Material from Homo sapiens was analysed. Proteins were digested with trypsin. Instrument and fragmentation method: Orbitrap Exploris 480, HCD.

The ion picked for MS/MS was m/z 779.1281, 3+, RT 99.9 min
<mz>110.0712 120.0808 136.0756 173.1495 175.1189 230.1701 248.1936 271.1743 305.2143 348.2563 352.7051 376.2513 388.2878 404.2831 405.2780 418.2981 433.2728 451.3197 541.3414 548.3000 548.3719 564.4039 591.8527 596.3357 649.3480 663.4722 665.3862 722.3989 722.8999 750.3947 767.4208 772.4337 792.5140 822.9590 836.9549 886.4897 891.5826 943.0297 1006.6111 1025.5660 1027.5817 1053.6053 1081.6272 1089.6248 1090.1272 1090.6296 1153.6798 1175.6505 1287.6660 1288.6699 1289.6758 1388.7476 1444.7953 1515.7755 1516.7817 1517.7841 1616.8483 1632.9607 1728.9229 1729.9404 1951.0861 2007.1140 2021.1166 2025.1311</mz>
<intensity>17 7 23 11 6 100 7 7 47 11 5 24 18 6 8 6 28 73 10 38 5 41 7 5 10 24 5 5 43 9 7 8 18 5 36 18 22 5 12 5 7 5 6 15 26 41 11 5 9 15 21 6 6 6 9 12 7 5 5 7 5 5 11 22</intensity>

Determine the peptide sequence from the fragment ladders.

Precursor record: m/z 779.1281 | charge 3+ | neutral mass 2334.362 Da.

y ladder (C-terminus first), start = water + proton (19.018):
y1 451.3197: +432.3019 = K(+304.21)
y2 564.4039: +113.0842 = L/I
y3 663.4722: +99.0683 = V
y4 792.5140: +129.0418 = E
y5 891.5826: +99.0686 = V
y6 1006.6111: +115.0285 = D
y7 1153.6798: +147.0687 = F
Taking the last y ion from MH+ leaves 1181.69 = a gap, not read here

b ladder as read from the N-terminus, with a proton (1.007) as the base:
b1 376.2513: +375.2440 = A with the terminal +304.21
b2 433.2728: +57.0215 = G
b3 548.3000: +115.0272 = D
b4 649.3480: +101.0480 = T
b5 750.3947: +101.0467 = T
b? 1444.7953: +694.4006 = a gap, not read here

Given the precursor mass, the b ion at 750.3947 and the y ion at 1153.6798 break bonds that are 432.30 apart: K(+304.21)

Spectrum assigned to [TMTpro]-AGDTTK[TMTpro]FDVEVLK[TMTpro] (calc. 2334.362 Da). The mass differences alone cannot distinguish L from I.

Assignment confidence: 99%
Fragment assignments: 120.0808 (F immonium), 305.2143 (whole tag), 348.2563 (a1), 376.2513 (b1), 405.2780 (a2), 433.2728 (b2), 451.3197 (y1), 548.3000 (b3), 564.4039 (y2), 591.8527 (b6(2+)), 649.3480 (b4), 663.4722 (y3), 665.3862 (b7(2+)), 722.3989 (a5), 722.8999 (b8(2+)), 750.3947 (b5), 772.4337 (b9(2+)), 792.5140 (y4), 836.9549 (b10(2+)), 886.4897 (b11(2+)), 891.5826 (y5), 943.0297 (b12(2+)), 1006.6111 (y6), 1153.6798 (y7), 1444.7953 (b8)